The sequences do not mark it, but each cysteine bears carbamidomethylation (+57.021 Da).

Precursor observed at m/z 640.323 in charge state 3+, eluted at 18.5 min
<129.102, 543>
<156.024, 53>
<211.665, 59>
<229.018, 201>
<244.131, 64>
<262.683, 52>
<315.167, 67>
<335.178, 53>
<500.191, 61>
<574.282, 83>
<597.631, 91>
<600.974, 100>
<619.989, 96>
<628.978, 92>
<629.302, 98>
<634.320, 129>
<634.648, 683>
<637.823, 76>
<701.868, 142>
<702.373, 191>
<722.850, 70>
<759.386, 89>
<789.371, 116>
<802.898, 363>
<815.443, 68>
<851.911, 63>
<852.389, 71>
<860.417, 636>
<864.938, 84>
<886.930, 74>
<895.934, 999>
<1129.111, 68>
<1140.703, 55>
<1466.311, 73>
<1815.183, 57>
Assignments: 244.131: internal N(deam)K, 315.167: b3, 500.191: b5-NH3, 629.302: y11-NH3++, 634.320: precursor-H2O+++, 634.648: precursor-NH3+++, 637.823: y11++, 701.868: y12++, 702.373: y12++ isotope, 722.850: b13++, 759.386: y13++, 789.371: y7, 802.898: y14++, 851.911: y15-NH3++, 860.417: y15++, 864.938: b15++, 886.930: y16-H2O++, 895.934: y16++
Top hit: KADSN(deam)KTRIDEANQRAT - near certain
Elemental formula: C76H131N27O31
Calculated monoisotopic mass: 1917.9504 Da
Share of listed intensity explained: 69%
Bond coverage: 9 of 16
Protein match: Synaptosomal-associated protein 25 (SNAP25, P60880)
Location: 184-200
Protein's organism: Homo sapiens
Residues the ladder does not order: T7-D10, E11-N13, Q14-R15, A16-T17

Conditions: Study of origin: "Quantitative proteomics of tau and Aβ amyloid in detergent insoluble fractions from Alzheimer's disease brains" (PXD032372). Species of origin: Homo sapiens. Sample conditions: material: frontal cortex; clinical group: Alzheimer's disease. Enzymatic digestion was performed using Lys-N. Acquisition details: instrument Orbitrap Eclipse, fragmentation HCD.